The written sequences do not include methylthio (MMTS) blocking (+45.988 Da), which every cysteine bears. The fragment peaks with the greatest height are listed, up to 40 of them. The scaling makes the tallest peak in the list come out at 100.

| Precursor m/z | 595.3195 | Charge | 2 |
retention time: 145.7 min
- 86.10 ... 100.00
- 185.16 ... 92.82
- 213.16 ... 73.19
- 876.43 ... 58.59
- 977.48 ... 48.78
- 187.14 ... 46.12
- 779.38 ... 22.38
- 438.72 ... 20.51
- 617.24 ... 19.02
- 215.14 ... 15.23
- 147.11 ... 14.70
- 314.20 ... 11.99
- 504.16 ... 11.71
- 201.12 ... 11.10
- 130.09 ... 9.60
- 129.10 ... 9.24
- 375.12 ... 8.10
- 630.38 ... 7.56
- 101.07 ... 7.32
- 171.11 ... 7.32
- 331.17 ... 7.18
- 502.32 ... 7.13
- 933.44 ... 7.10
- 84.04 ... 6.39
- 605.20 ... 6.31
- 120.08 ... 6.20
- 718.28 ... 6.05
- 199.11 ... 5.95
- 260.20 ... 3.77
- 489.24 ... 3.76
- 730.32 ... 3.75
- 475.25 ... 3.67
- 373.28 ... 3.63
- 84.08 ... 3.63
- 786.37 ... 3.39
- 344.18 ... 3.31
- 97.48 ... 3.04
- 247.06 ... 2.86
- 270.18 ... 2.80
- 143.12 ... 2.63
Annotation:
y1	147.11
y2	260.20
y3	373.28
y4	502.32
y5	630.38
y6	779.38
y7	876.43
y7^2	438.72
y8	977.48
y8^2	489.24
b2	213.16
b3	314.20
y1-18	129.10
y1-17	130.09
a2	185.16
int TP-28	171.11
int TP	199.11
int VT	201.12
int PC	247.06
int PCQ	375.12
int PCQE	504.16
int PCQEL	617.24
int PCQELL	730.32
imm E-18	84.04
imm K-17	84.08
imm L/I	86.10
imm Q	101.07
Best match: IVTPCQELLK
P(correct): 0.99
Lower-ranked matches: none found
PTMs: only the fixed ones; Elemental formula: C52H92N12O15S2; Share of listed intensity explained: 84%; Bonds covered: 8 of 9; Protein's organism: Saccharomyces cerevisiae; Neutral mass: 1188.624 Da; Stretches of unproven order: I1-V2

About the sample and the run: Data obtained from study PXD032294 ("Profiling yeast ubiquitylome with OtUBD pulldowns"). Origin (species): Saccharomyces cerevisiae. Proteins were cut into peptides with trypsin. Data acquired on Q Exactive.